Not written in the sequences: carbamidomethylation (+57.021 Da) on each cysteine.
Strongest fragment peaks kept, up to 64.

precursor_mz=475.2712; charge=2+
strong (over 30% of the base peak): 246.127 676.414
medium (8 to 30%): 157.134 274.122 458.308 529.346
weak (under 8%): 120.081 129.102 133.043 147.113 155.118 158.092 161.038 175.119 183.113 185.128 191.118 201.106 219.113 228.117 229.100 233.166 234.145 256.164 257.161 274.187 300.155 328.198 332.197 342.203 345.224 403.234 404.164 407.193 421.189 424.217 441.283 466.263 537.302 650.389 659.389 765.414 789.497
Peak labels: 175.119 -> y1, 274.187 -> y2, 345.224 -> y3, 458.308 -> y4, 529.346 -> y5, 676.414 -> y6, 789.497 -> y7, 274.122 -> b2, 421.189 -> b3, 158.092 -> y1-NH3, 257.161 -> y2-NH3, 328.198 -> y3-NH3, 441.283 -> y4-NH3, 659.389 -> y6-NH3, 133.043 -> a1, 246.127 -> a2, 466.263 -> parent-H2O(2+), 157.134 -> int(AL-CO), 185.128 -> int(AL), 191.118 -> int(FA-CO), 219.113 -> int(FA), 256.164 -> int(ALA), 332.197 -> int(IFA), 403.234 -> int(FALA), 120.081 -> Imm-F
Peptide: CIFALAVR
Conf.: high
Other candidates: none found
Modified residues: only the fixed ones
Elemental formula: C43H72N12O10S
Theoretical neutral mass: 948.5215 Da
Share of listed intensity explained: 86%
Measured neutral mass: 948.528 Da
Order taken from the database: none

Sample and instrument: Experimental condition: run type: standard. Fragmentation used: HCD. Origin: chemical peptide synthesis.